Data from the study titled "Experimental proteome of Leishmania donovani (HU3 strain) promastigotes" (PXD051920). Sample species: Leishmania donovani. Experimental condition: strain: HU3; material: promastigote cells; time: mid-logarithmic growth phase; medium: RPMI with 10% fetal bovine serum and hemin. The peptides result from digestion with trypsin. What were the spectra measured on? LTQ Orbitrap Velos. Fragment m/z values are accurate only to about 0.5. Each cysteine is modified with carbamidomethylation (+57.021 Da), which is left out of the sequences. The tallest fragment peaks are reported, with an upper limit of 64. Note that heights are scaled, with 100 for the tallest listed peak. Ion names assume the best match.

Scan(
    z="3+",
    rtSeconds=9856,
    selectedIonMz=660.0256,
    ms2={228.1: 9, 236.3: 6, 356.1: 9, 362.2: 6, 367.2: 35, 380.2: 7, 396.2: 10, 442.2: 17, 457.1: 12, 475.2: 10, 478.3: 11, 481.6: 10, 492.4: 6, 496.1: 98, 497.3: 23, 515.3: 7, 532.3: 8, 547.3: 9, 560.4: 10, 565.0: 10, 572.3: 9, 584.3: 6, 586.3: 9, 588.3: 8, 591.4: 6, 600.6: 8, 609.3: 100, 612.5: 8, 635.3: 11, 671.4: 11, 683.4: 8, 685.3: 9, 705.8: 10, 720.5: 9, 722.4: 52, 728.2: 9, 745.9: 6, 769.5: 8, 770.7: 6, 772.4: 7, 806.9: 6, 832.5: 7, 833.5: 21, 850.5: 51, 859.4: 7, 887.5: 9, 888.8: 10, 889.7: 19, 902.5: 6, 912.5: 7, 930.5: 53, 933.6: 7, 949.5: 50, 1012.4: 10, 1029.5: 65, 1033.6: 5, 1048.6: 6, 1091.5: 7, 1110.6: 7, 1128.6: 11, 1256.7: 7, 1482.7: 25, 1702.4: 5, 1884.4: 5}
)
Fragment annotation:
y3 +YGK	367.2
y4 +E	496.1
y5 +L	609.3
y6 +L	722.4
y7 +Q	850.5
y8 +V	949.5
y8++	475.2
y9 +V	1048.6
y10++ +A	560.4
b4	442.2
b6 +ND	671.4
b7 +T	772.4
b8 +S	859.4
b9 +A	930.5
b10 +V	1029.5
b10++	515.3
b11 +V	1128.6
b11++	565.0
b12 +Q	1256.7
b13++ +L	685.3
b14 +L	1482.7
b15++ +E	806.9
y4-H2O	478.3
y5-H2O	591.4
y7-H2O	832.5
y7-NH3	833.5
b9-H2O	912.5
b11-H2O	1110.6
a9	902.5
Likeliest peptide: ITQVNDTSAVVQLLEYGK
Confidence in the match: very strong, 99%
Molecular formula: C87H144N22O30
Intensity explained: 70%
Bonds covered: 11 of 17
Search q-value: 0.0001